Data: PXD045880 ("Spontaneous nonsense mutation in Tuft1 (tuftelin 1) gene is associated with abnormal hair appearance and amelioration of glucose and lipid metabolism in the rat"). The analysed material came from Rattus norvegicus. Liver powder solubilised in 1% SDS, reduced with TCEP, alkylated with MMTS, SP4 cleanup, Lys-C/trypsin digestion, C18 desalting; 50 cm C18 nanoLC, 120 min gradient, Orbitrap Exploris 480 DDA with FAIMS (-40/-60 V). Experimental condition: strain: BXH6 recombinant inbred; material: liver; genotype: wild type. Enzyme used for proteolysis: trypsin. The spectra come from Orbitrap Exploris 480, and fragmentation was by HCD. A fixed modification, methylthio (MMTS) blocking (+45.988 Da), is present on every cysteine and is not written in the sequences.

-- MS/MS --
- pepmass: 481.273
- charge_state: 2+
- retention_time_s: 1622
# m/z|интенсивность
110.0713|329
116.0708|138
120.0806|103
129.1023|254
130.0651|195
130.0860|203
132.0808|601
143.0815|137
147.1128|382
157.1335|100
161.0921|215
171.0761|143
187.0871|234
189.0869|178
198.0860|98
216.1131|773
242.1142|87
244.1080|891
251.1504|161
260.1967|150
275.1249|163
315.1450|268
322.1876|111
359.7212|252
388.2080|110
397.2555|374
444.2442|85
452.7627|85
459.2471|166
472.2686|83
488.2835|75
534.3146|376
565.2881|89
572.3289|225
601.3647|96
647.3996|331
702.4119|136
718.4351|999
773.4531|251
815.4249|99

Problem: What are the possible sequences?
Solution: {"GWALHHLK": 0.99}

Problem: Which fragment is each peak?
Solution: 147.1128 = y1+ | 260.1967 = y2+ | 397.2555 = y3+ | 534.3146 = y4+ | 647.3996 = y5+ | 718.4351 = y6+ | 359.7212 = y6++ | 452.7627 = y7++ | 244.1080 = b2+ | 315.1450 = b3+ | 565.2881 = b5+ | 815.4249 = b7+ | 129.1023 = y1-H2O+ | 130.0860 = y1-NH3+ | 444.2442 = y7-NH3++ | 216.1131 = a2+ | 472.2686 = p-H2O++ | 251.1504 = int LH | 275.1249 = int HH | 322.1876 = int ALH | 388.2080 = int LHH | 459.2471 = int ALHH | 110.0713 = H immonium

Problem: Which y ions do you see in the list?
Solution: y1, y2, y3, y4, y5, y6 and y7.

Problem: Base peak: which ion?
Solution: It is y6+ at m/z 718.4351: the last 6 residues (ALHHLK), charge 1+.